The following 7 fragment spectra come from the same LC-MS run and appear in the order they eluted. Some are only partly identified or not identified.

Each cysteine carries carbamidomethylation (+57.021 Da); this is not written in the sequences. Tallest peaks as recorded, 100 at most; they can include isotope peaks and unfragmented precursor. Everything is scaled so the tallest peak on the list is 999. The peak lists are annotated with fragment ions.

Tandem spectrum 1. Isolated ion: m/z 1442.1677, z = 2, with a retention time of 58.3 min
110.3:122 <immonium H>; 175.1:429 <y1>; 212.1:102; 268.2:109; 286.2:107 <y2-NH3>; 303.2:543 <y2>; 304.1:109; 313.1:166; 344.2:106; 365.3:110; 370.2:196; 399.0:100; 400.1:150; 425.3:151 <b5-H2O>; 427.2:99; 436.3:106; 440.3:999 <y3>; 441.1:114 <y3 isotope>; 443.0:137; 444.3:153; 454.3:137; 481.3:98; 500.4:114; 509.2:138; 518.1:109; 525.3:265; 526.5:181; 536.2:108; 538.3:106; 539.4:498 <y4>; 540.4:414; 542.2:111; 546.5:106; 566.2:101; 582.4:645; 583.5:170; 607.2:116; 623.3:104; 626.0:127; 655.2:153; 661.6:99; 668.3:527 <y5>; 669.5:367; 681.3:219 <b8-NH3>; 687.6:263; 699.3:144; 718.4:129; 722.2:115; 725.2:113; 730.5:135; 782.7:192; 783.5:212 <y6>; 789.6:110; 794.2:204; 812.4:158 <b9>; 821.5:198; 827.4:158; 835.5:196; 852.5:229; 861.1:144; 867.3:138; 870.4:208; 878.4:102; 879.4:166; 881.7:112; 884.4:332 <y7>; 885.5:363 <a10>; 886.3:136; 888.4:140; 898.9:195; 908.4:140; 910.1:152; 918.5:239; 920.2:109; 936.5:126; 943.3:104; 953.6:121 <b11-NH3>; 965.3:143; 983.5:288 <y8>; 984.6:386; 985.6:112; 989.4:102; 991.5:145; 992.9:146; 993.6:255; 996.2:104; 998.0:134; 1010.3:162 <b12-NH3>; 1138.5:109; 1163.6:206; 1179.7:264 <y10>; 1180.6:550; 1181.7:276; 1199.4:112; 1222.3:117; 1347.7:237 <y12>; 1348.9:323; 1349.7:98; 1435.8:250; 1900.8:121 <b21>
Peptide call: VGNGDTGPNTGGMGAYSPAPVVTDEVHQR, probability 90%
Modifications: none
Matched intensity: 31%
Observed mass: 2882.321 Da

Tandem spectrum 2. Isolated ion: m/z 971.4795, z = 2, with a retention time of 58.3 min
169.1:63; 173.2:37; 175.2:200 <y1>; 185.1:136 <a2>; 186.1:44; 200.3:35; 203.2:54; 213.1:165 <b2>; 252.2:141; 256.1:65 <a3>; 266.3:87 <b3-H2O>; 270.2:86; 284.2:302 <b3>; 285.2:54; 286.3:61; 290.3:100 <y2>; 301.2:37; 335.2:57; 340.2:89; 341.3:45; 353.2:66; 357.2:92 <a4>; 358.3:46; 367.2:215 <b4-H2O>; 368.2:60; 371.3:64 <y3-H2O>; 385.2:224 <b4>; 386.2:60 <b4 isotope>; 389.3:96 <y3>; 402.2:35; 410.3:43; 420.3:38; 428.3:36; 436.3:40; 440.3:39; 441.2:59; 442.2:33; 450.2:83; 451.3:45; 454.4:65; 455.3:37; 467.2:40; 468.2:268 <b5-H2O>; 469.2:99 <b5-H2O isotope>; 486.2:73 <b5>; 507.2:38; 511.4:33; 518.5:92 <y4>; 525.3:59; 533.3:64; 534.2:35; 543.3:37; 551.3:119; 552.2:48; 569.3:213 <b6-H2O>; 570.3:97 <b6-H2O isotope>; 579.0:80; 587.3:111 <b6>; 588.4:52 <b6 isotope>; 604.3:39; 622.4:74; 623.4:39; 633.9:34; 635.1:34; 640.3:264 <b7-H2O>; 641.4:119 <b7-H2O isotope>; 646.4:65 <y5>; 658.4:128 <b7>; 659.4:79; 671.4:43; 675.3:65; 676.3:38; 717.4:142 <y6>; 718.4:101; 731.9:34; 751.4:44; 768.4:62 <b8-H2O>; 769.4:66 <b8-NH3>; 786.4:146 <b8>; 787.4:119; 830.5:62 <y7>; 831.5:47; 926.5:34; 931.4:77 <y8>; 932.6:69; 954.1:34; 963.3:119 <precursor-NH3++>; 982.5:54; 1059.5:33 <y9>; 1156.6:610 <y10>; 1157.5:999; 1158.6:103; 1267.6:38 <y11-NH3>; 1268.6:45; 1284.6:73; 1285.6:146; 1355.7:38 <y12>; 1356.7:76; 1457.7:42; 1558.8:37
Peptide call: DPATTTAQPQTLAQEVDR, probability 99%
Modifications: none
Matched intensity: 51%
Observed mass: 1940.944 Da

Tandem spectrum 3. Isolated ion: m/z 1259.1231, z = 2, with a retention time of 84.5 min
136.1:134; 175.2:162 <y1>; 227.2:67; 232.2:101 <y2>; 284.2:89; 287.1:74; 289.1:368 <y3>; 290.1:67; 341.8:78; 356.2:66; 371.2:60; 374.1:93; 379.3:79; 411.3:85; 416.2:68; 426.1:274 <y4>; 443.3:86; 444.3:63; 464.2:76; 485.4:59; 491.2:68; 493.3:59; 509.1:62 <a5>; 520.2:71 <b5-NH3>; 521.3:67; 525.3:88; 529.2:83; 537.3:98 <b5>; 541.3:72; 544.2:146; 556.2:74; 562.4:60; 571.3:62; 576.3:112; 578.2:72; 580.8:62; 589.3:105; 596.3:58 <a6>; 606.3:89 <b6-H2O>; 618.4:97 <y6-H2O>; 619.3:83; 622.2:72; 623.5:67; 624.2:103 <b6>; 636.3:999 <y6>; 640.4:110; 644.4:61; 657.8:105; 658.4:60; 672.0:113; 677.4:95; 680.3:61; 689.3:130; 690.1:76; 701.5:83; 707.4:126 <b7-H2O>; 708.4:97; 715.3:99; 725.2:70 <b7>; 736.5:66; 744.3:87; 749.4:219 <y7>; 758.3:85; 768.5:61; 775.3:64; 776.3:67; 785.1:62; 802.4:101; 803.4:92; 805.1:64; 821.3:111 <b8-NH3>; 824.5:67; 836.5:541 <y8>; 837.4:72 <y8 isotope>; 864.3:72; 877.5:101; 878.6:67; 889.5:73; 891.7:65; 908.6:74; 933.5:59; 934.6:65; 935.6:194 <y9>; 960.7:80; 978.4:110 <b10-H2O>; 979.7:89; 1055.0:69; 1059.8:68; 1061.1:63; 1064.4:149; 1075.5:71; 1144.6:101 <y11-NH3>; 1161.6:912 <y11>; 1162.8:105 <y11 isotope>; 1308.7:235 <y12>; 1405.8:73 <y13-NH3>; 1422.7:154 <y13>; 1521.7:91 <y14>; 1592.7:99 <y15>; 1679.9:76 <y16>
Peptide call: YSDNGSTLSAVNFPEVSLPLHGGR, probability 99%
Modifications: none
Matched intensity: 50%
Observed mass: 2516.232 Da

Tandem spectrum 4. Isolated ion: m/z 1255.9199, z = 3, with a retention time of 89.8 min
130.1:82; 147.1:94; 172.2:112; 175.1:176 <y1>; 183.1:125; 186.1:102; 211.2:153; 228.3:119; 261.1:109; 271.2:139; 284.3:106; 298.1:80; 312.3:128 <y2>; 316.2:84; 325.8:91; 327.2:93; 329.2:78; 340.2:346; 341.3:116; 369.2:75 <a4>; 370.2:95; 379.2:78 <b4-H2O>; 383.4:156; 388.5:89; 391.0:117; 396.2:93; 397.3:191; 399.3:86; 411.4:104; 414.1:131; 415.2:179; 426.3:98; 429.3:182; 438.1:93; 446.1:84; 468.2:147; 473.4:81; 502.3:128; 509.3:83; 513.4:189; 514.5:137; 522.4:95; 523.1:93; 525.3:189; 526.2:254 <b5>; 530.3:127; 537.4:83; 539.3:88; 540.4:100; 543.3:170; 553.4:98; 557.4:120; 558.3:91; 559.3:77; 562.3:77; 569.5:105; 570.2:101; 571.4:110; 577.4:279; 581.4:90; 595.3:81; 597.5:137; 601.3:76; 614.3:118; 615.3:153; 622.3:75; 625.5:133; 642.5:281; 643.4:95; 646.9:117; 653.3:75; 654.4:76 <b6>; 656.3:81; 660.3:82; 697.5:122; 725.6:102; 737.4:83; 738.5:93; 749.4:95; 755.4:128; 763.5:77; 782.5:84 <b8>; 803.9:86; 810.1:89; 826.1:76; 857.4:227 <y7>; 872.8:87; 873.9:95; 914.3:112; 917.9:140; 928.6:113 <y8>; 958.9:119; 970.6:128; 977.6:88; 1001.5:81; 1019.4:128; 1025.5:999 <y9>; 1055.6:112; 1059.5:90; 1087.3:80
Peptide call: ADPLEQGAGDQGLMFGYATNETDVLM[+15.9949]PAPITYAHR, probability 55%; alternatively ADPLEQGAGDQGLM[+15.9949]FGYATNETDVLMPAPITYAHR, probability 35%
The site of the modification is ambiguous.
Observed mass: 3764.738 Da

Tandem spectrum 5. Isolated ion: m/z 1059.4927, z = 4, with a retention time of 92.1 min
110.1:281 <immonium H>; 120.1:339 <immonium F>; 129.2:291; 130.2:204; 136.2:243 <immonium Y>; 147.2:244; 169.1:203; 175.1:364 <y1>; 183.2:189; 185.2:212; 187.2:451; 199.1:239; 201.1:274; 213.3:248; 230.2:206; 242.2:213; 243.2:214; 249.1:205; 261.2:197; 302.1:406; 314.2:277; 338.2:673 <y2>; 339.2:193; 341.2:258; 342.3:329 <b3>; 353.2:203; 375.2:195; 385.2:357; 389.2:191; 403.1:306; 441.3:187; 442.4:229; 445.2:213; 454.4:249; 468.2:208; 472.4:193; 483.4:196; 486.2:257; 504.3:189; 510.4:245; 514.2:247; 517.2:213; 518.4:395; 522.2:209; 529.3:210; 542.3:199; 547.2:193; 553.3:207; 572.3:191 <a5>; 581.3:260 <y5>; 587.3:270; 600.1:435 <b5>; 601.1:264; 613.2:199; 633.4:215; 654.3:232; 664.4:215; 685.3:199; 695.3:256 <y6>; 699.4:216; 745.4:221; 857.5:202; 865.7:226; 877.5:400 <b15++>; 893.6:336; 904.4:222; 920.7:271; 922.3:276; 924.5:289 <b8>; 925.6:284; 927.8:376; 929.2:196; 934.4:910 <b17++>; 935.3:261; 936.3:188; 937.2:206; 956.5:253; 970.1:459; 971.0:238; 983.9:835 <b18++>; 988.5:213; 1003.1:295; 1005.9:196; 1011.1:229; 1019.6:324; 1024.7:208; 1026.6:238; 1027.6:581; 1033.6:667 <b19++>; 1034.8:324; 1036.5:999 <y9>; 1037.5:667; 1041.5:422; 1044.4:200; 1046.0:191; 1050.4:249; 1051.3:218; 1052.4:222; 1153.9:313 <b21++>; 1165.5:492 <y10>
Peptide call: GFHEEPQVLHYDADDGGVVLQPGM[+15.9949]TFTIEPMLNAGDYR, probability 90%
Modifications: oxidation on M24
Matched intensity: 28%
Observed mass: 4233.942 Da

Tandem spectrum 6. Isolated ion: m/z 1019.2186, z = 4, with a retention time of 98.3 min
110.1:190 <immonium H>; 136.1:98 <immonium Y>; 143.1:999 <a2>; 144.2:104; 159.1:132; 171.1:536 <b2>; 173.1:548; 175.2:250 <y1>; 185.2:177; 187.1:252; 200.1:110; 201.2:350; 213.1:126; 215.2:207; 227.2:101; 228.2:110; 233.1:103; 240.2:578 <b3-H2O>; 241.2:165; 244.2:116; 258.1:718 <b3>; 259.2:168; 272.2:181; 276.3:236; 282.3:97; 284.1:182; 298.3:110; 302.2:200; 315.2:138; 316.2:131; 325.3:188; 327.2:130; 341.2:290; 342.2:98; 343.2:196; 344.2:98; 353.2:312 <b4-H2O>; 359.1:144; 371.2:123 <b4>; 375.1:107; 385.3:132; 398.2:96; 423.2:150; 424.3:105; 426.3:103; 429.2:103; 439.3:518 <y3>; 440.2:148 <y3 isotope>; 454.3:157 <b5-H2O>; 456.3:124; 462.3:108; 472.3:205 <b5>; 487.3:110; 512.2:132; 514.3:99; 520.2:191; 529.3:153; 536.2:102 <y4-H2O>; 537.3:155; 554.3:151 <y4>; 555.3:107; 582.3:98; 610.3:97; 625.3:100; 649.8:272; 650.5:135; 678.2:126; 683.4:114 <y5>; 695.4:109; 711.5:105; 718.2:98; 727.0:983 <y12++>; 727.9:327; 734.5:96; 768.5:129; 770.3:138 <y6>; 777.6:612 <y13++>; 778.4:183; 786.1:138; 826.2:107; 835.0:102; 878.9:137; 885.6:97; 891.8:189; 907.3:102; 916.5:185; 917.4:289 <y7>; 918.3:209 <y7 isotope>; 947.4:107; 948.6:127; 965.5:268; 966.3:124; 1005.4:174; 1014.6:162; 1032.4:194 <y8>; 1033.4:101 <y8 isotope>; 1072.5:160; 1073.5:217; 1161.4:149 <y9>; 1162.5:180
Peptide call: GISITTSVM[+15.9949]QFPYHDCLVNLLDTPGHEDFSEDTYR, probability 99%
Modifications: oxidation on M9
Matched intensity: 40%
Observed mass: 4072.845 Da

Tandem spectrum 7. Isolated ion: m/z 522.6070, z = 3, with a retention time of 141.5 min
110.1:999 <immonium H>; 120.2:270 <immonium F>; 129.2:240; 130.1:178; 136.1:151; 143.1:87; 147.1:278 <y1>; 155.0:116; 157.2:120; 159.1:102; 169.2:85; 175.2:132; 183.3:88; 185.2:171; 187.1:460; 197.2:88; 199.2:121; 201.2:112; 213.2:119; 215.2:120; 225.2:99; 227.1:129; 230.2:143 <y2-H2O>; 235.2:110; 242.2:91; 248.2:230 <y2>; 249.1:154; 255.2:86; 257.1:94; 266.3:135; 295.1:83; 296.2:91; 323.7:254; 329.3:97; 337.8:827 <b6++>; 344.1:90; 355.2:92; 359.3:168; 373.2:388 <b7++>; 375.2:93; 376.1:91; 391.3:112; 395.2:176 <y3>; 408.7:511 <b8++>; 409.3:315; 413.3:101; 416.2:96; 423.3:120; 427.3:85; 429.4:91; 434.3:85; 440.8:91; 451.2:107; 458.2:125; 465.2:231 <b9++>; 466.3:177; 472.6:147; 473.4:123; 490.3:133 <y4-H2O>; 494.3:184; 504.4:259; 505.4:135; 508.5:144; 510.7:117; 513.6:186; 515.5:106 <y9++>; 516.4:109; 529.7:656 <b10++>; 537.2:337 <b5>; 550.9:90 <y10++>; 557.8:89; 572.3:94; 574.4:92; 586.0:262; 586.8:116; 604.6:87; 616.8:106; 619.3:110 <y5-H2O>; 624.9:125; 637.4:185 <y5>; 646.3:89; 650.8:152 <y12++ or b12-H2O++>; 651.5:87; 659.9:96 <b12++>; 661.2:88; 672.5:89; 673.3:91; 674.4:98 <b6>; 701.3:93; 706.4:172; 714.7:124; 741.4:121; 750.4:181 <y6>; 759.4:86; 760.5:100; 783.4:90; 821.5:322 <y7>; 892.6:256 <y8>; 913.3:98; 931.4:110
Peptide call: HQAEAHAAIEIFTK, probability 99%
Modifications: none
Matched intensity: 41%
Observed mass: 1564.799 Da

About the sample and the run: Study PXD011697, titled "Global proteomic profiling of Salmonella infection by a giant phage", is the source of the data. The sample comes from Salmonella phage SPN3US. Conditions of this sample: material: cells; medium: M9CA medium with glucose. The digest was prepared with trypsin. Instrument | Orbitrap Fusion Lumos. Fragment m/z values are accurate only to about 0.5.